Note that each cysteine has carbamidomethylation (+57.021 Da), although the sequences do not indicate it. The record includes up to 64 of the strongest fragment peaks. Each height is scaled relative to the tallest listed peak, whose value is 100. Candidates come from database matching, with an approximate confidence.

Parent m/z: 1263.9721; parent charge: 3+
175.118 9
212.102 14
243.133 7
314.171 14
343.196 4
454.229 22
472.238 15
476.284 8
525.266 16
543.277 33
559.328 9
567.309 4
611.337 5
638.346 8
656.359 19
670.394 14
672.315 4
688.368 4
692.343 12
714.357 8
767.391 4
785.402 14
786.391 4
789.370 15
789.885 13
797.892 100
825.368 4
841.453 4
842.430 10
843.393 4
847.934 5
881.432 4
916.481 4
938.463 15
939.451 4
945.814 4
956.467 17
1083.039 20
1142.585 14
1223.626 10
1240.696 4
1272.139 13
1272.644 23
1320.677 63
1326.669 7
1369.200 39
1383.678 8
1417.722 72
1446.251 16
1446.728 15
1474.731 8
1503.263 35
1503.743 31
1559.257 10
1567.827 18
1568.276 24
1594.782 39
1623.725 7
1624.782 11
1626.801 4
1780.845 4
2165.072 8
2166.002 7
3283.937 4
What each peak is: {"y1": 175.12, "y4": 559.33, "y5": 688.37, "y7": 916.48, "y9": 1142.59, "y11": 1326.67, "y12": 1383.68, "y12++": 692.34, "y14": 1594.78, "y14++": 797.89, "y19": 2165.07, "y19++": 1083.04, "y22++": 1223.63, "y23++": 1272.14, "y24++": 1320.68, "y25++": 1369.20, "y26++": 1417.72, "y27++": 1446.25, "y28++": 1474.73, "y29++": 1503.26, "b4": 343.20, "b5": 472.24, "b6": 543.28, "b7": 656.36, "b8": 785.40, "b9": 842.43, "b11": 956.47, "y14-NH3++": 789.37, "y30-NH3++": 1559.26, "b3-H2O": 212.10, "b5-H2O": 454.23, "b6-H2O": 525.27, "b7-H2O": 638.35, "b8-H2O": 767.39, "b10-H2O": 881.43, "b11-H2O": 938.46, "int LE": 243.13, "int ALE": 314.17, "int PPPAL": 476.28, "y23++ isotope": 1272.64}
Peptide call: ASALEALEGGGPPPPPALPTWSVPNGPSPEEVEQQKR
Conf.: 0.99
Molecular formula: C168H261N45O55
Explained intensity: 79%
Bond coverage: 21 of 36
From protein: Vasodilator-stimulated phosphoprotein (VASP, P50552)
Species: Homo sapiens
Residues whose order the peaks leave open: A1-L4, P16-L18, P19-V23, P24-N25, P27-S28, P29-E30, E31-V32, Q34-K36

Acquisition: Biological source: Homo sapiens. These are HCD spectra.